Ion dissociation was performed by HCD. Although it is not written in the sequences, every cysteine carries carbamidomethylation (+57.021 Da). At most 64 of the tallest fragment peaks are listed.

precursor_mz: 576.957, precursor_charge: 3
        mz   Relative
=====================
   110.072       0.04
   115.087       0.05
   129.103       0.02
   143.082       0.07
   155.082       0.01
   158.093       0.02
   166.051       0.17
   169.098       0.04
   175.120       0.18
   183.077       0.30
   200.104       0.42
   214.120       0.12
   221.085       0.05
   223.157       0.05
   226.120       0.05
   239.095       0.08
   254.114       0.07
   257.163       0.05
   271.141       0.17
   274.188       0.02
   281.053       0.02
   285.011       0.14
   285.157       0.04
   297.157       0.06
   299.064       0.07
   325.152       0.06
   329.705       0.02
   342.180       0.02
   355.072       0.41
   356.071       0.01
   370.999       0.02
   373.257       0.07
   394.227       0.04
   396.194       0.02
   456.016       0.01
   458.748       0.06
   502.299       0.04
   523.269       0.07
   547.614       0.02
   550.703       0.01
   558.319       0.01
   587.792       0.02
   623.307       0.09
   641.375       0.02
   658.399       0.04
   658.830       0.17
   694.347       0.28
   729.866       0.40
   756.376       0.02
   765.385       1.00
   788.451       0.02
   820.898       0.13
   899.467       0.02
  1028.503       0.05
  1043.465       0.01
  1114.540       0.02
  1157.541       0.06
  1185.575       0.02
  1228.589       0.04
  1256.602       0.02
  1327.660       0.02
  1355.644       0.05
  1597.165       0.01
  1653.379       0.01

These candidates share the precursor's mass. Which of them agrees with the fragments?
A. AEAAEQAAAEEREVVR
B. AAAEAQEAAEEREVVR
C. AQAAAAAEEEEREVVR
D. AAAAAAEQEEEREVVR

Select C (AQAAAAAEEEEREVVR).

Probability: 0.99
Assigned peaks:
mz,ion
115.087,int AA-CO
143.082,int AA
158.093,y1-NH3
175.120,y1
183.077,b2-NH3
200.104,b2
214.120,int AAA
254.114,b3-NH3
257.163,y2-NH3
271.141,b3
274.188,y2
285.157,int AAAA
325.152,b4-NH3
329.705,y5++
342.180,b4
373.257,y3
394.227,y6++
396.194,b5-NH3
458.748,y7++
502.299,y4
523.269,y8++
587.792,y9++
623.307,y10++
641.375,y5-NH3
658.399,y5
658.830,y11++
694.347,y12++
729.866,y13++
756.376,y14-H2O++
765.385,y14++
820.898,y15-NH3++
899.467,y7-NH3
1028.503,y8-NH3
1157.541,y9-NH3
1228.589,y10-NH3